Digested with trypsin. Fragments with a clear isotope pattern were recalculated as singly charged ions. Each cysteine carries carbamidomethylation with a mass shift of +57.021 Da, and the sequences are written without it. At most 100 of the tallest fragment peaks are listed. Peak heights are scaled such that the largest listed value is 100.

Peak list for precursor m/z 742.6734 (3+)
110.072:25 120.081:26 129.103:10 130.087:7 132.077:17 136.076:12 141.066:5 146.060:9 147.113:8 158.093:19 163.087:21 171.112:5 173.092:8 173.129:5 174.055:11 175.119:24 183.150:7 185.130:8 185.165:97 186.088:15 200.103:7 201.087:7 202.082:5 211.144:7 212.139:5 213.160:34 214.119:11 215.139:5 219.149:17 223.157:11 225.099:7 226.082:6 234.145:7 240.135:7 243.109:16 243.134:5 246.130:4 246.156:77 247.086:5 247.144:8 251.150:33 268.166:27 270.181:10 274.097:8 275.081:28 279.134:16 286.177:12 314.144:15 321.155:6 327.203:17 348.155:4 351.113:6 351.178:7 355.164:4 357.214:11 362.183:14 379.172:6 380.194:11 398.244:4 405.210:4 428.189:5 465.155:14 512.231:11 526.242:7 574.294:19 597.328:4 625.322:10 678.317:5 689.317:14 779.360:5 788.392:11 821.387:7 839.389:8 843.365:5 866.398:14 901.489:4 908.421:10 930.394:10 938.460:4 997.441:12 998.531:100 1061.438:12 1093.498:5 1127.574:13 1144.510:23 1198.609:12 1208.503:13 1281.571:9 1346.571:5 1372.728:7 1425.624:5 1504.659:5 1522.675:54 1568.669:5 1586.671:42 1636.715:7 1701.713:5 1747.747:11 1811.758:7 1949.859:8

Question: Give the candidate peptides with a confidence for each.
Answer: LVNAQNPGSHFMSTSM(+15.99)FDAR
Estimated confidence: 99%

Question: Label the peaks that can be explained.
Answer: 110.07 -> Imm-H, 120.08 -> Imm-F, 158.09 -> y1-NH3, 175.12 -> y1, 185.17 -> a2, 213.16 -> b2, 246.16 -> y2, 314.14 -> int(NAQ), 327.20 -> b3, 379.17 -> int(PGSH), 398.24 -> b4, 428.19 -> int(NAQN), 526.24 -> int(PGSHF), 678.32 -> y6-CH4SO, 843.37 -> y7, 866.40 -> y8-CH4SO, 930.39 -> y8, 997.44 -> y9-CH4SO, 1061.44 -> y9, 1144.51 -> y10-CH4SO, 1208.50 -> y10, 1281.57 -> y11-CH4SO, 1425.62 -> y13-CH4SO, 1522.68 -> y14-CH4SO, 1568.67 -> y14-H2O, 1586.67 -> y14, 1636.72 -> y15-CH4SO, 1811.76 -> y16-NH3, 1949.86 -> y18-CH4SO

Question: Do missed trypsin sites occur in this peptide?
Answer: None present.

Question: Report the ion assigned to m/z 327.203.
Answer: At m/z 327.203 the ion is b3, which denotes the first 3 residues (LVN), charge 1+.

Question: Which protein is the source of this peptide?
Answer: DNA helicase (LOC118273940, A0A2H1W000, Spodoptera frugiperda), residues 899 to 918; number of other genes with the same peptide: 1.